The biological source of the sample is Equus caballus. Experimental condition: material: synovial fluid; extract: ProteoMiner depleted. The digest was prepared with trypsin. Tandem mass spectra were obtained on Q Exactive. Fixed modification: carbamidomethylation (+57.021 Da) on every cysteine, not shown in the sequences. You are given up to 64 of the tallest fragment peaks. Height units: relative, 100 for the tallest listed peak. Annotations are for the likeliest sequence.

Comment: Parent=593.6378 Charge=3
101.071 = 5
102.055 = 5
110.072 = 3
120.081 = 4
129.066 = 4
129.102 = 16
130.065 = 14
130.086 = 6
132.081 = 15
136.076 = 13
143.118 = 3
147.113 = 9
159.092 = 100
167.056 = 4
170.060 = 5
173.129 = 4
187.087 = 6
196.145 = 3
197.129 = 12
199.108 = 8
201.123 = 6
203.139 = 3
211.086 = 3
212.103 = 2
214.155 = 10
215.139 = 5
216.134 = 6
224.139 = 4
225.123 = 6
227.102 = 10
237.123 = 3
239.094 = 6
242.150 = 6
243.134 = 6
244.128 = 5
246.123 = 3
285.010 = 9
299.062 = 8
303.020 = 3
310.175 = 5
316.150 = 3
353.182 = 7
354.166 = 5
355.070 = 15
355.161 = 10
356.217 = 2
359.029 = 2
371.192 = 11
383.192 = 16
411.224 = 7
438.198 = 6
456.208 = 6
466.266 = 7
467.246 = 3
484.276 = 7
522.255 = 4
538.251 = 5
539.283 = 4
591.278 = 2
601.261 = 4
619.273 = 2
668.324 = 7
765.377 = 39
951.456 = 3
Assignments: a1 101.07, immonium E 102.06, y1-H2O 129.10, y1-NH3 130.09, immonium Y 136.08, y1 147.11, immonium W 159.09, int(LS-CO) 173.13, int(PE-CO) 199.11, int(LS) 201.12, a2 214.16, int(IE-CO) 215.14, b2-H2O 224.14, b2-NH3 225.12, int(PE) 227.10, b2 242.15, int(IE) 243.13, y2 310.18, b3-H2O 353.18, b3-NH3 354.17, int(PEQ) 355.16, int(IEI) 356.22, b3 371.19, y6 2+ 383.19, y3 411.22, int(PEQT) 456.21, b4-H2O 466.27, b4-NH3 467.25, b4 484.28, y4-NH3 522.26, y4 539.28, int(PEQTY) 619.27, y5 668.32, y6 765.38, y7 951.46
Best match: QIEILSGSWPEQTYK
How sure: 0.99
PTMs: none
Chemical formula: C81H123N19O26
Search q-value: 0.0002
From protein: Complement factor H (CFH, F7E3H8)
Measured neutral mass: 1777.892 Da